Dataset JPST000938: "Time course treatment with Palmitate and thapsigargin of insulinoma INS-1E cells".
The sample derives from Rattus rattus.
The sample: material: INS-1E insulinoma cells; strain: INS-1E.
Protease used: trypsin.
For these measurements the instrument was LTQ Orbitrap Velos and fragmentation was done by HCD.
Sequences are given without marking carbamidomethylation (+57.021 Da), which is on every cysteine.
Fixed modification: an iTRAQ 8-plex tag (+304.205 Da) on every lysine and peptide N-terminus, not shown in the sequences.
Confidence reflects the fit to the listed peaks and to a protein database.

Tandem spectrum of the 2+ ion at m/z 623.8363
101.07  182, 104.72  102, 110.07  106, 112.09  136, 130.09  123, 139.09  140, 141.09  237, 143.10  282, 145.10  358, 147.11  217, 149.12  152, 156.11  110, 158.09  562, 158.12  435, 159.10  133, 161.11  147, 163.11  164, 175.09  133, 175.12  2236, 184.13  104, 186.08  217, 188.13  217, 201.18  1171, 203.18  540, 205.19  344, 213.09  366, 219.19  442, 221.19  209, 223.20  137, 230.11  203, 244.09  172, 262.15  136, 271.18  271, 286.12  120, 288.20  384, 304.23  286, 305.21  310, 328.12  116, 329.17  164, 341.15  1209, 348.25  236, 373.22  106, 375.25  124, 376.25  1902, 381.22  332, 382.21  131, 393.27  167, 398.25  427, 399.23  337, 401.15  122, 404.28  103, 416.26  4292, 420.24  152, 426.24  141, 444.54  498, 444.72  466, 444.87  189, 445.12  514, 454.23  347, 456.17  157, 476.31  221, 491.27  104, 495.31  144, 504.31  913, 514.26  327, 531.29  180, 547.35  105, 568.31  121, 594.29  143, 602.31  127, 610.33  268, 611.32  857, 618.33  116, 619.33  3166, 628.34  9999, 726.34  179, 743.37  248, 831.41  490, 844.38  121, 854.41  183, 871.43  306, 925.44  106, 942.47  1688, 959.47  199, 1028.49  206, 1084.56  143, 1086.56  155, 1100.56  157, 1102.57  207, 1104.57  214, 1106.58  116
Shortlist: {"AQDPDQLR": "99%"}
Formula: C45[13C]7H87N16[15N]O18
Calculated monoisotopic mass: 1245.6620 Da
Error: -3.2 ppm
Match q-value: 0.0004
Precursor neutral mass: 1245.658 Da
Order taken from the database: none
Peak identities: immonium Q (101.07) | immonium R-NH3 (112.09) | y1-NH3 (158.09) | y1 (175.12) | internal-DP (213.09) | internal-QD (244.09) | y2-NH3 (271.18) | y2 (288.20) | tag ion (305.21) | internal-DPD (328.12) | internal-QDP (341.15) | a1 (348.25) | b1 (376.25) | y3-H2O (398.25) | y3-NH3 (399.23) | y3 (416.26) | internal-PDQL (454.23) | internal-QDPD (456.17) | a2 (476.31) | b2 (504.31) | y4-NH3 (514.26) | y4 (531.29) | b3-NH3 (602.31) | y5-H2O (610.33) | y5-NH3 (611.32) | b3 (619.33) | y5 (628.34) | y6-NH3 (726.34) | y6 (743.37) | b5 (831.41) | y7-NH3 (854.41) | y7 (871.43) | b6 (959.47)